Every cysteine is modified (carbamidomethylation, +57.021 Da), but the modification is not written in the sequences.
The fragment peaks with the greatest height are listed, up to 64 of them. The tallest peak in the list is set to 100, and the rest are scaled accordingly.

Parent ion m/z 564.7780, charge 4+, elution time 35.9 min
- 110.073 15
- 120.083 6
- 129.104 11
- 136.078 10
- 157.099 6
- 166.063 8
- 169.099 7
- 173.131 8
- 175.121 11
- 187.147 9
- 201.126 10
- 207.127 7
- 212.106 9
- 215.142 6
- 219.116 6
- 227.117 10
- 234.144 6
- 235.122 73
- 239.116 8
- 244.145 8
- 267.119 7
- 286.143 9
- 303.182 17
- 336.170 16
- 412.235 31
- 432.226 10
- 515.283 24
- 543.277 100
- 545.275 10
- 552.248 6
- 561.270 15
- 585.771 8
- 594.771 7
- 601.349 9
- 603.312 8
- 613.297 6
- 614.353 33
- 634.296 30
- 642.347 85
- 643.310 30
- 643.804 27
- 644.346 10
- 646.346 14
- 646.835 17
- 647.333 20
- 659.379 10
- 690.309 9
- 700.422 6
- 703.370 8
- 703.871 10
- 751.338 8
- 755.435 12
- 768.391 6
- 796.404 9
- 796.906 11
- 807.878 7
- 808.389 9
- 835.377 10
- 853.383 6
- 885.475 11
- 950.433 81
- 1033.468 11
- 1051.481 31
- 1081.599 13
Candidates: {"SRPAMVLTDPHTPYEEEQR": "very strong, 99%"}
Mods: none; Molecular formula: C96H150N28O33S; Mass error: +8.3 ppm; Explained intensity: 69%; Bonds covered: 14 of 18; From protein: Interleukin-17 receptor A (IL17RA, Q96F46); Protein positions: 769-787; Measured neutral mass: 2255.083 Da; Order not shown by the fragments: S1-R2, P3-A4, T8-P10
Ion assignments:
- 110.073 15 H immonium
- 120.083 6 unassigned
- 129.104 11 unassigned
- 136.078 10 Y immonium
- 157.099 6 unassigned
- 166.063 8 unassigned
- 169.099 7 int. PA
- 173.131 8 unassigned
- 175.121 11 y1
- 187.147 9 int. LT-CO
- 201.126 10 unassigned
- 207.127 7 int. PH-CO
- 212.106 9 unassigned
- 215.142 6 int. LT
- 219.116 6 unassigned
- 227.117 10 b2-NH3
- 234.144 6 unassigned
- 235.122 73 int. PH
- 239.116 8 int. HT
- 244.145 8 b2
- 267.119 7 unassigned
- 286.143 9 unassigned
- 303.182 17 y2
- 336.170 16 int. PHT
- 412.235 31 b4
- 432.226 10 y3
- 515.283 24 a5
- 543.277 100 b5
- 545.275 10 unassigned
- 552.248 6 unassigned
- 561.270 15 y4
- 585.771 8 y9-H2O 2+
- 594.771 7 y9 2+
- 601.349 9 unassigned
- 603.312 8 b11 2+
- 613.297 6 unassigned
- 614.353 33 a6
- 634.296 30 y10-H2O 2+
- 642.347 85 b6
- 643.310 30 unassigned
- 643.804 27 unassigned
- 644.346 10 unassigned
- 646.346 14 unassigned
- 646.835 17 unassigned
- 647.333 20 unassigned
- 659.379 10 unassigned
- 690.309 9 y5
- 700.422 6 unassigned
- 703.370 8 unassigned
- 703.871 10 unassigned
- 751.338 8 y12 2+
- 755.435 12 b7
- 768.391 6 unassigned
- 796.404 9 unassigned
- 796.906 11 unassigned
- 807.878 7 y13 2+
- 808.389 9 unassigned
- 835.377 10 y6-H2O
- 853.383 6 y6
- 885.475 11 unassigned
- 950.433 81 y7
- 1033.468 11 y8-H2O
- 1051.481 31 y8
- 1081.599 13 unassigned

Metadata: Species sampled: Homo sapiens. MS/MS fragmentation: HCD.